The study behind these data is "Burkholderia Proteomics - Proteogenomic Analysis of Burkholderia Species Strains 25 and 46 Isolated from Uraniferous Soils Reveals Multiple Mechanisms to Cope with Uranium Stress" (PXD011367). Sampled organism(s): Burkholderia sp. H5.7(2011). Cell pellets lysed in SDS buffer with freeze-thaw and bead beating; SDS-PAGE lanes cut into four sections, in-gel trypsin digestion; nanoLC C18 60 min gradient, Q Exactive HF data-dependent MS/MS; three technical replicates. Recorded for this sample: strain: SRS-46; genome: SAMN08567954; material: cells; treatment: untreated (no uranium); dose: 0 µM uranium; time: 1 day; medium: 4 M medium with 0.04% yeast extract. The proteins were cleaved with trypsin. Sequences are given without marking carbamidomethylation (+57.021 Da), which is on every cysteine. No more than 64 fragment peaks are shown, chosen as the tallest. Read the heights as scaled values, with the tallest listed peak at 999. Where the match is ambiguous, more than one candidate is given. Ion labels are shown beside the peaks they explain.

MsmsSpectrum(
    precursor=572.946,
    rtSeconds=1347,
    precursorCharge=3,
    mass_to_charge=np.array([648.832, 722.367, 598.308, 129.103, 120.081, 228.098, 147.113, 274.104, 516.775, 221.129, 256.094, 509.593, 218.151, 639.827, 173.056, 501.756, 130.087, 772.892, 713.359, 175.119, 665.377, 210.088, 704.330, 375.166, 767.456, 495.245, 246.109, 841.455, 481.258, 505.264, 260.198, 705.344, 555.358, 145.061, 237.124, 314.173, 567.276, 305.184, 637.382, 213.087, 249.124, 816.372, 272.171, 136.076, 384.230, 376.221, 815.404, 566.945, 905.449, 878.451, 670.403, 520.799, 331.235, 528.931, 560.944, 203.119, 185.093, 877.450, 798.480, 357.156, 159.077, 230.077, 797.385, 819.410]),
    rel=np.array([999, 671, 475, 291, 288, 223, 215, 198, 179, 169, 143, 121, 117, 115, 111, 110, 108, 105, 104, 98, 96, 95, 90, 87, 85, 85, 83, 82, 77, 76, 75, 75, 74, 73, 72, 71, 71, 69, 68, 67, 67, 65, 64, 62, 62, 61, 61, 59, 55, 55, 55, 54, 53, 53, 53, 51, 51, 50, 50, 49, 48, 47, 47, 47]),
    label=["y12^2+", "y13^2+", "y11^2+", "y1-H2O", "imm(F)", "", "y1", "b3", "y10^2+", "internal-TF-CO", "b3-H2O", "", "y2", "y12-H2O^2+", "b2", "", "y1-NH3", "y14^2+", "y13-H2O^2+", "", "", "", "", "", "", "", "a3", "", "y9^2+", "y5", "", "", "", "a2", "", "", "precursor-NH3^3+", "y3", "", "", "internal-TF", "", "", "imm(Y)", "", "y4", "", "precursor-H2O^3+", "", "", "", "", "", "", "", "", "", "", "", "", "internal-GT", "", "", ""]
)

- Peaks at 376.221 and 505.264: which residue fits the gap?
  Difference 129.043, in line with glutamate (E) (residue mass 129.043).

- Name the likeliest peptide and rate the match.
  DGTFTYAGRKDEASAK (prob. 99%)

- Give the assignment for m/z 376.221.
  m/z 376.221 is y4: the last 4 residues (ASAK), charge 1+.